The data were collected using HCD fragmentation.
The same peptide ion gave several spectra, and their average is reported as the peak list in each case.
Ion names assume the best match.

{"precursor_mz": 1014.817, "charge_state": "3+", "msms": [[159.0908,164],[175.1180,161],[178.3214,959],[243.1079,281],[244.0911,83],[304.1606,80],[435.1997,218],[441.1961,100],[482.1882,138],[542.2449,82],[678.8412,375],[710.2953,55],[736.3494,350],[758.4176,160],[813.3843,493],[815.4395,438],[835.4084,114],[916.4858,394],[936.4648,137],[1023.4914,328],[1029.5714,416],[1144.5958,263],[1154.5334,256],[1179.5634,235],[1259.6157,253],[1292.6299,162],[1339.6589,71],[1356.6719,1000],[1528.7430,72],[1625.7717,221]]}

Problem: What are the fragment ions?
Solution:
y1: 175.1180
y2: 304.1606
y3: 435.1997
y6: 758.4176
y7: 815.4395
y8: 916.4858
y9: 1029.5714
y10: 1144.5958
y11: 1259.6157
y12: 1356.6719
y12^2: 678.8412
y13^2: 736.3494
y15: 1625.7717
y15^2: 813.3843
b3: 243.1079
y12-17: 1339.6589
internal-EN: 244.0911
internal-PN(+0.98)DL: 441.1961
internal-PGDPN(+0.98): 482.1882
internal-PN(+0.98)DLT: 542.2449
imm(W): 159.0908

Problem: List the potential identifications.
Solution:
- GGQLTTTTEVENWPGDPN(+0.98)DLTGPLLMER (secure)

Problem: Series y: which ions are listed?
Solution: y1, y2, y3, y6, y7, y8, y9, y10, y11, y12, y13 and y15.

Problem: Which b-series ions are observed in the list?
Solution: b3.